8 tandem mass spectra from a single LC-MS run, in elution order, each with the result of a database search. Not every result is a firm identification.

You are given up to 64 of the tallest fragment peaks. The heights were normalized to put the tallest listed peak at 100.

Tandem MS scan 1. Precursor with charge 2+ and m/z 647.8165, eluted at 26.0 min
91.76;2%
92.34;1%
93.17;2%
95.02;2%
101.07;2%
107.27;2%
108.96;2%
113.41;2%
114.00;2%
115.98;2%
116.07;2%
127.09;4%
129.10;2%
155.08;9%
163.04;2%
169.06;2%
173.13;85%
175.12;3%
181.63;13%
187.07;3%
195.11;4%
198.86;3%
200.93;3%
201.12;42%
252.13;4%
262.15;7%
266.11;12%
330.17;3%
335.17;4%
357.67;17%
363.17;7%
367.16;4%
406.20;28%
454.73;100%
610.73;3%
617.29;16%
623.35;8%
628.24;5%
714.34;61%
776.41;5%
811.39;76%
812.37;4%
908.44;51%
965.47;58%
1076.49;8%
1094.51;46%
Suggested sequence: TVEGPPPPEESR
Probability correct: 0.99
Monoisotopic mass: 1293.6201 Da
Backbone bonds with an ion: 8 of 11
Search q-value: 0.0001
Order taken from the database: T1-V2, P8-E10
Annotated peaks: 175.12 y1; 262.15 y2; 617.29 y5; 714.34 y6; 357.67 y6++; 811.39 y7; 406.20 y7++; 908.44 y8; 454.73 y8++; 965.47 y9; 1094.51 y10; 201.12 b2; 330.17 b3; 1076.49 y10-H2O; 173.13 a2; 127.09 internal-GP-CO; 155.08 internal-GP; 195.11 internal-PP; 252.13 internal-GPP

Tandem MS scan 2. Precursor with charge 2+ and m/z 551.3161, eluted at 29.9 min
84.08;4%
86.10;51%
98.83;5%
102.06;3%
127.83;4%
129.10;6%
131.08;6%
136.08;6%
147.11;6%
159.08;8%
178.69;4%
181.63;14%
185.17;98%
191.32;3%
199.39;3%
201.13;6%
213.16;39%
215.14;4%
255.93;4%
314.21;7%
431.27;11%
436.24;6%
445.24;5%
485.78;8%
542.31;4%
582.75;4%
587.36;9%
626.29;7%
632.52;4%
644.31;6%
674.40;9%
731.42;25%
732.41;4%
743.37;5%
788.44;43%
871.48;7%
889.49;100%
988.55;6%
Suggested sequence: LVTGGSGVNAVK
Probability correct: 0.99
Monoisotopic mass: 1100.6190 Da
Backbone bonds with an ion: 8 of 11
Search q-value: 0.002
Order taken from the database: G7-V8, N9-V11
Annotated peaks: 147.11 y1; 431.27 y4; 587.36 y6; 674.40 y7; 731.42 y8; 788.44 y9; 889.49 y10; 445.24 y10++; 988.55 y11; 213.16 b2; 314.21 b3; 129.10 y1-H2O; 871.48 y10-H2O; 436.24 y10-H2O++; 485.78 y11-H2O++; 185.17 a2; 542.31 precursor-H2O++; 131.08 internal-TG-CO; 159.08 internal-TG; 201.13 internal-VT; 84.08 imm K-NH3; 86.10 imm L/I

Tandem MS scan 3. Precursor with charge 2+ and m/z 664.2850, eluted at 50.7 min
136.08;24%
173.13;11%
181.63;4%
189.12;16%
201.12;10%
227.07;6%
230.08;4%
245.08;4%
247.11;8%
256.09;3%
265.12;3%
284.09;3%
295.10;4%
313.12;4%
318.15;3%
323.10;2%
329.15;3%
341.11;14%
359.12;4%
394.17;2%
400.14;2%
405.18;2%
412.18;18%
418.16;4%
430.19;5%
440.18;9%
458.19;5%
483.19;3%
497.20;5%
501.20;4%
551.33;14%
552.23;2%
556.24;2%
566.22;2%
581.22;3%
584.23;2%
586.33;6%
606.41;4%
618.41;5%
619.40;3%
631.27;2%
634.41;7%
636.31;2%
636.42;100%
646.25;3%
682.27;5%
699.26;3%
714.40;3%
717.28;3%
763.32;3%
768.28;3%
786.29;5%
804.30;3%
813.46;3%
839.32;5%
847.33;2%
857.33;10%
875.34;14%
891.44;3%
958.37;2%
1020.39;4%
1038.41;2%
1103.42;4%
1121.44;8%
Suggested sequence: EDGGVGSDSAYTVA
Probability correct: 0.99
Monoisotopic mass: 1326.5576 Da
Backbone bonds with an ion: 7 of 13
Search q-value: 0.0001
Order taken from the database: E1-D2, G6-S9, V13-A14
Annotated peaks: 189.12 y2; 245.08 b2; 359.12 b4; 458.19 b5; 804.30 b9; 875.34 b10; 1038.41 b11; 227.07 b2-H2O; 284.09 b3-H2O; 341.11 b4-H2O; 440.18 b5-H2O; 497.20 b6-H2O; 584.23 b7-H2O; 699.26 b8-H2O; 786.29 b9-H2O; 857.33 b10-H2O; 1020.39 b11-H2O; 1121.44 b12-H2O; 430.19 a5; 329.15 internal-DGGV; 136.08 imm Y

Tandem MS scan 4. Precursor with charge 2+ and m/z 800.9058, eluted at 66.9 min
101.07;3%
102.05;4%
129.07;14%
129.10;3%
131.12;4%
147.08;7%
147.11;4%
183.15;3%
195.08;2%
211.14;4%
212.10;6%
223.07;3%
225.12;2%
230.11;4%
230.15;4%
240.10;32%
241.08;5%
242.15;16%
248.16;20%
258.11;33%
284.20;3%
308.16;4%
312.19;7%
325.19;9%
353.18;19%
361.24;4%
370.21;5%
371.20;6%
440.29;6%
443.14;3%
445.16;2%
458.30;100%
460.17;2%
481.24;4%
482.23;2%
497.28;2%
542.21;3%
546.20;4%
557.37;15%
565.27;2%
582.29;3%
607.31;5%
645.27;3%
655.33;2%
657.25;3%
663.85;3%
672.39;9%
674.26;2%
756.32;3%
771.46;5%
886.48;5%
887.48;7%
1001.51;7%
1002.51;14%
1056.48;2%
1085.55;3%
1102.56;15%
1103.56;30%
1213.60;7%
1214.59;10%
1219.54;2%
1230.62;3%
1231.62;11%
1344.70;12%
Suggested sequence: EQLQTDDVDVPLTK
Probability correct: 0.99
Monoisotopic mass: 1599.7992 Da
Backbone bonds with an ion: 12 of 13
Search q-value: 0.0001
Order taken from the database: E1-Q2
Annotated peaks: 147.11 y1; 248.16 y2; 361.24 y3; 458.30 y4; 557.37 y5; 672.39 y6; 771.46 y7; 886.48 y8; 1001.51 y9; 1102.56 y10; 1230.62 y11; 258.11 b2; 371.20 b3; 129.10 y1-H2O; 230.15 y2-H2O; 440.29 y4-H2O; 1213.60 y11-NH3; 240.10 b2-H2O; 241.08 b2-NH3; 353.18 b3-H2O; 481.24 b4-H2O; 582.29 b5-H2O; 102.05 a1; 230.11 a2; 183.15 internal-PL-CO; 211.14 internal-PL; 242.15 internal-QL; 312.19 internal-PLT; 370.21 internal-QLQ; 445.16 internal-DDVD; 460.17 internal-QTDD; 101.07 imm Q; 1214.59 y11-NH3 M+1

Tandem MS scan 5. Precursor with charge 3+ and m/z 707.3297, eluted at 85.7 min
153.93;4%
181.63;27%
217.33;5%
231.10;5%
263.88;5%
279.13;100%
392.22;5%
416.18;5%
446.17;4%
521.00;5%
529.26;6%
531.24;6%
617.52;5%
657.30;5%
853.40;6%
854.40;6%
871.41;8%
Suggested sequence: ATTEQSGPVGGDNVDSNVLPY
Probability correct: 0.60
Annotated peaks: 279.13 y2; 392.22 y3; 531.24 b5; 871.41 b9; 853.40 b9-H2O; 854.40 b9-NH3; 231.10 internal-TE; 416.18 internal-NVDS

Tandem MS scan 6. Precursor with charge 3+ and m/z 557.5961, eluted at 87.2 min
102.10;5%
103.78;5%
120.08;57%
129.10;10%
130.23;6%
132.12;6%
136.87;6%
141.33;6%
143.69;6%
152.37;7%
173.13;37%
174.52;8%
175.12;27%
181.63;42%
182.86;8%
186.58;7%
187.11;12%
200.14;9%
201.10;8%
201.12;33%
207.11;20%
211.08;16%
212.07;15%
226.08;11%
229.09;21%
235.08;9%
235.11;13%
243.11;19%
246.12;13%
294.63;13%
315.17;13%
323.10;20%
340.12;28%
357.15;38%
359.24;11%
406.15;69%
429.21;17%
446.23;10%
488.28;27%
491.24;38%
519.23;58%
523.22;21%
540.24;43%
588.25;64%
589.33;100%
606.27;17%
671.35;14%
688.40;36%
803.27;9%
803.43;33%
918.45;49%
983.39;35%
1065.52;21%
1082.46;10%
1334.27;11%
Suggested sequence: HN(-nh3)GNISFDDVTEIAR
Probability correct: 0.55
Not ruled out: HNGN(-nh3)ISFDDVTEIAR (0.20)
The peaks do not settle the modification site.
Annotated peaks, assuming the first: 175.12 y1; 359.24 y3; 488.28 y4; 589.33 y5; 688.40 y6; 803.43 y7; 918.45 y8; 1065.52 y9; 235.08 b2; 406.15 b4; 519.23 b5; 606.27 b6; 983.39 b9; 1082.46 b10; 588.25 b6-H2O; 294.63 b6-H2O++; 491.24 a5; 173.13 internal-IS-CO; 201.12 internal-IS; 207.11 internal-SF-CO; 235.11 internal-SF; 315.17 internal-NIS; 120.08 imm F

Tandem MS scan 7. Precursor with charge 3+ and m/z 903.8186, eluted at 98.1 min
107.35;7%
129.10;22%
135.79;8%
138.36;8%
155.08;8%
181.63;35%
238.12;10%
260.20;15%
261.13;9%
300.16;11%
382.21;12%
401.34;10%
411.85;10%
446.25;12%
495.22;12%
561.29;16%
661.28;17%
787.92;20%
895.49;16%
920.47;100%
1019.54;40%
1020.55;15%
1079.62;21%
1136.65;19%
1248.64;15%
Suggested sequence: AKPNAVSAVGLAGPGTAEVVPYVDADLK
Probability correct: 0.90
Monoisotopic mass: 2708.4385 Da
Backbone bonds with an ion: 8 of 27
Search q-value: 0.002
Order taken from the database: A1-G10, L11-A12, P14-V19, P21-V23, A25-D26, L27-K28
Annotated peaks: 260.20 y2; 446.25 y4; 561.29 y5; 920.47 y8; 1019.54 y9; 895.49 b10; 1079.62 b12; 1136.65 b13; 129.10 y1-H2O; 787.92 b18-NH3++; 155.08 internal-GP; 300.16 internal-AEV; 382.21 internal-PNAV; 661.28 internal-PYVDAD

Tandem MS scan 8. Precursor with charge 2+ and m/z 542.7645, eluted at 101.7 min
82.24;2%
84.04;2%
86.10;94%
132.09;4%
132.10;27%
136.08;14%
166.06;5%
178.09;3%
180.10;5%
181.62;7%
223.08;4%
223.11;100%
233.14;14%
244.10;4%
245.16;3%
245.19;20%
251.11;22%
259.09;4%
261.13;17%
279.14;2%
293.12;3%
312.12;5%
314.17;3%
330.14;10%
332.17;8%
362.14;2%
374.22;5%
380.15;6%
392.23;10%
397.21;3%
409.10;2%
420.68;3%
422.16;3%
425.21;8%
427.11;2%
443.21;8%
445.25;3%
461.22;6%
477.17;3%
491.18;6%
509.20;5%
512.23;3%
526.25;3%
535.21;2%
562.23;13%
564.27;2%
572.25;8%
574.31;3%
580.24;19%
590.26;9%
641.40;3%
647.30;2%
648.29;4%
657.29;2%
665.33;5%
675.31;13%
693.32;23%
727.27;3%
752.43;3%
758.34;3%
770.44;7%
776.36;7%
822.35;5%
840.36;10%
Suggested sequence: SYEEALM(ox)IL
Probability correct: 0.99
Monoisotopic mass: 1083.5158 Da
Backbone bonds with an ion: 7 of 8
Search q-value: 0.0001
Order taken from the database: S1-Y2
Annotated peaks: 132.10 y1; 245.19 y2; 392.23 y3; 251.11 b2; 380.15 b3; 509.20 b4; 580.24 b5; 693.32 b6; 840.36 b7; 374.22 y3-H2O; 641.40 y6-CH4SO; 770.44 y7-CH4SO; 362.14 b3-H2O; 491.18 b4-H2O; 562.23 b5-H2O; 675.31 b6-H2O; 776.36 b7-CH4SO; 822.35 b7-H2O; 223.11 a2; 665.33 a6; 233.14 internal-LM(ox)-CO; 259.09 internal-EE; 261.13 internal-LM(ox); 312.12 internal-EEA-H2O; 314.17 internal-EAL; 330.14 internal-EEA; 332.17 internal-ALM(ox); 422.16 internal-YEE; 445.25 internal-ALM(ox)I; 461.22 internal-EALM(ox); 84.04 imm E-H2O; 86.10 imm L/I; 136.08 imm Y

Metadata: The sample analysed here came from Arabidopsis thaliana. The sample: genotype: DCS1 overexpression (YFP tag); treatment: immunoprecipitation bait DCS1 (YFP tag). Proteins were digested with trypsin. Instrument: Orbitrap Fusion; fragmentation: HCD.